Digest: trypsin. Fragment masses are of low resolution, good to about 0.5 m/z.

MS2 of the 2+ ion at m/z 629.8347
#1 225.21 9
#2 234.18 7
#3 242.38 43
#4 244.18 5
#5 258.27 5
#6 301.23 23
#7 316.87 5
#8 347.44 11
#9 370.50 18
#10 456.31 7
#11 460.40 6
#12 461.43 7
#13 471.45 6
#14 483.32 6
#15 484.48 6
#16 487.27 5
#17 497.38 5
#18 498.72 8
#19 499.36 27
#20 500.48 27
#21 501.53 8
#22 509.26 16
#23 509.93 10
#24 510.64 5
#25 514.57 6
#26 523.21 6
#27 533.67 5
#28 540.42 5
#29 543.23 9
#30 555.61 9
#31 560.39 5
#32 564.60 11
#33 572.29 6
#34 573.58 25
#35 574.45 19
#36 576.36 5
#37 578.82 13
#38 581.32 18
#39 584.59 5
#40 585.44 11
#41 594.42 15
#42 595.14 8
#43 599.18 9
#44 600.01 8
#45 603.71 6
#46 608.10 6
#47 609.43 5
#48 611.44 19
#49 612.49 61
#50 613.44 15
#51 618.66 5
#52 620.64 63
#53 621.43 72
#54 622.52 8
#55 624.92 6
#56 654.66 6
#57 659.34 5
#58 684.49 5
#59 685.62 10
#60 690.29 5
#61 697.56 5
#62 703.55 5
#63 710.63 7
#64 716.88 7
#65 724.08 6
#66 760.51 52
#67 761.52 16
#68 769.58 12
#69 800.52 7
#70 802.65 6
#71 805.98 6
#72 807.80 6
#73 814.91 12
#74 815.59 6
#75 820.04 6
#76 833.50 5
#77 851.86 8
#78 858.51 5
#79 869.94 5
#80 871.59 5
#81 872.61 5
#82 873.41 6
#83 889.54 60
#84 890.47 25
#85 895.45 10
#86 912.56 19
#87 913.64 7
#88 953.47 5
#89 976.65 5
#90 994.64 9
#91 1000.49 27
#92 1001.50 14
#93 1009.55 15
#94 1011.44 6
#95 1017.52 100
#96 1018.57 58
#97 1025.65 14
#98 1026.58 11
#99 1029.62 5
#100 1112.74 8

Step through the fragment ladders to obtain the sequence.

The precursor sits at m/z 629.8347 with charge 2+, so the neutral mass is 1257.655 Da.

With water plus a proton (19.018) as the starting point, the y ladder from the C-terminus reads:
y2 234.18: +215.16 = perhaps K/Q + S, or N + T (order unknown)
y3 347.44: +113.26 = L/I
y4 460.40: +112.96 = L/I
y5 574.45: +114.05 = N
y6 703.55: +129.10 = E
y7 760.51: +56.96 = G
y8 889.54: +129.03 = E
y9 1017.52: +127.98 = K/Q
Step from the final y ion to the whole peptide (MH+): 241.14 = perhaps K/Q + L/I (order unknown)

b series | from N-terminus | start H+ (1.007):
b2 242.38: +241.37 = perhaps K/Q + L/I (order unknown)
b4 499.36: +256.98 = perhaps A + W, or E + K/Q, or R + T (order unknown)
b? 912.56: +413.20 = a gap, left open
b? 1025.65: +113.09 = L/I
b? 1112.74: +87.09 = S
What remains between the final b ion and the whole peptide (MH+, less water)? 127.91 = K/Q

Result: (241.37 Da)(K/Q)EGENLLS(K/Q), incomplete where a mass is shown. Any L could be I.

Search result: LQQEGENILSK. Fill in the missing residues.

The gap of 241.37 is LQ, calculated 241.143.
The peptide's calculated mass is 1257.656 Da.

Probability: 99%
Fragment ions: b(2)-NH3 (225.21), y(2) (234.18), b(2) (242.38), y(3) (347.44), y(4) (460.40), a(4) (471.45), b(4) (499.36), y(10)++ (573.58), y(5) (574.45), p-H2O++ (620.64), y(6) (703.55), y(7) (760.51), y(7) isotope (761.52), y(8)-H2O (871.59), y(8)-NH3 (872.61), y(8) (889.54), y(8) isotope (890.47), b(8)-NH3 (895.45), b(8) (912.56), b(8) isotope (913.64), y(9) (1017.52), y(9) isotope (1018.57), b(9) (1025.65), b(9) isotope (1026.58), b(10) (1112.74)